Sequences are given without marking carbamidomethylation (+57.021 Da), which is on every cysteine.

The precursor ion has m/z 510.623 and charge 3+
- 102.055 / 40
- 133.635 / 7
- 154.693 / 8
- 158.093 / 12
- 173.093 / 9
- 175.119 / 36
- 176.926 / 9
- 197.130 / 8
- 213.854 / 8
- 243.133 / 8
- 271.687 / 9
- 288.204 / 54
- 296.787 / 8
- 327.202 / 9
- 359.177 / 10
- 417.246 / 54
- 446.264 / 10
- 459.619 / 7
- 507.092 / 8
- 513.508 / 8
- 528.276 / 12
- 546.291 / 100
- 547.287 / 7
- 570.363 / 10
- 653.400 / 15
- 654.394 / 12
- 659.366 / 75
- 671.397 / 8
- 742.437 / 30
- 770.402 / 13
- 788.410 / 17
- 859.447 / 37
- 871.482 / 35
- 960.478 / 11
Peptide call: KLQSITAELEEIR
ID confidence: 99%
Modifications: none
Calculated monoisotopic mass: 1528.8461 Da
Matched intensity: 85%
Bonds covered: 8 of 12
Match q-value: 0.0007
Assignments: y4 at 546.29; y5 at 659.37; y3 at 417.25; y2 at 288.20; Imm-E at 102.06; y7 at 859.45; y1 at 175.12; b8 at 871.48; b7 at 742.44; y6 at 788.41; b6-H2O at 653.40; y6-H2O at 770.40; y1-NH3 at 158.09; b6-NH3 at 654.39; y4-H2O at 528.28; y8 at 960.48; b5 at 570.36; internal TA at 173.09; b6-H2O++ at 327.20; internal EL at 243.13; b6 at 671.40

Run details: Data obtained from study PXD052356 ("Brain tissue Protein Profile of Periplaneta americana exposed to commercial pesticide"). Species of origin: Periplaneta americana. Sample conditions: material: brain tissue; treatment: commercial pesticide (Laxman Rekha). Protein cleavage by trypsin. MS2 spectra: HCD, acquired on Q Exactive.